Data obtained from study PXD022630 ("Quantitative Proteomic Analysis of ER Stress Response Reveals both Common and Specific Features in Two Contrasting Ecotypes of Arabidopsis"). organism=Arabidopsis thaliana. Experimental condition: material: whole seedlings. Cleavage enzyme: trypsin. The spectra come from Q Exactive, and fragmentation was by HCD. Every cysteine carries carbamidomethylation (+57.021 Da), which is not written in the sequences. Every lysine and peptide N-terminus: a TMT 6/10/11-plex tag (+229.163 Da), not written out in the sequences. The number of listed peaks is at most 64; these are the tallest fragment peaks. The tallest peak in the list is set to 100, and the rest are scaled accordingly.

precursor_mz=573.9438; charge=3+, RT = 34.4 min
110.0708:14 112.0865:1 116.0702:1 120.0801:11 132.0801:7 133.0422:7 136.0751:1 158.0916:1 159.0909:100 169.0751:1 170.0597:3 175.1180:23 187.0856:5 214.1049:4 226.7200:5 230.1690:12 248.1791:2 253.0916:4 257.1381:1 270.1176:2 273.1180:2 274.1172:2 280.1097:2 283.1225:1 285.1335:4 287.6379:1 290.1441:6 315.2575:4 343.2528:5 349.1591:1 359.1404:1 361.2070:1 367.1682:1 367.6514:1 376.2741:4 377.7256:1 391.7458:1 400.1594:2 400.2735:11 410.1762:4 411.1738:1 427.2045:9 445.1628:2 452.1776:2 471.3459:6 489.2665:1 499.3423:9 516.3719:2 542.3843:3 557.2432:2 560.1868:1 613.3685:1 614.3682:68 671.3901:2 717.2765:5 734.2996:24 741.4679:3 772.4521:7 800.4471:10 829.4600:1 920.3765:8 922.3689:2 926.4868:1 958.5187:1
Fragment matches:
y1 +R: 175.12
y2 +D: 290.14
y3 +H: 427.20
y3++: 214.10
y4++ +F: 287.64
y5 +C: 734.30
y5++: 367.65
y6 +W: 920.38
b1 +L: 343.25
b2 +G: 400.27
b3 +V: 499.34
b4 +D: 614.37
b5 +W: 800.45
y1-NH3: 158.09
y2-NH3: 273.12
y3-NH3: 410.18
y4-NH3: 557.24
y5-NH3: 717.28
y5-NH3++: 359.14
y6-NH3++: 452.18
a1: 315.26
a3: 471.35
a5: 772.45
int(HD): 253.09
int(FH-CO): 257.14
int(FH): 285.13
int(FHD): 400.16
int(CFH): 445.16
int(CFHD): 560.19
imm H: 110.07
imm R-NH3: 112.09
imm F: 120.08
imm C(cam): 133.04
imm W: 159.09
whole tag: 230.17
y3-NH3 isotope: 411.17
Plausible peptides:
1. LGVDWWCFHDR - 99%
Elemental formula: C77[13C]4H111N20[15N]O19S
Monoisotopic mass: 1718.8190 Da
Precursor mass error: -5.5 ppm
Intensity explained: 86%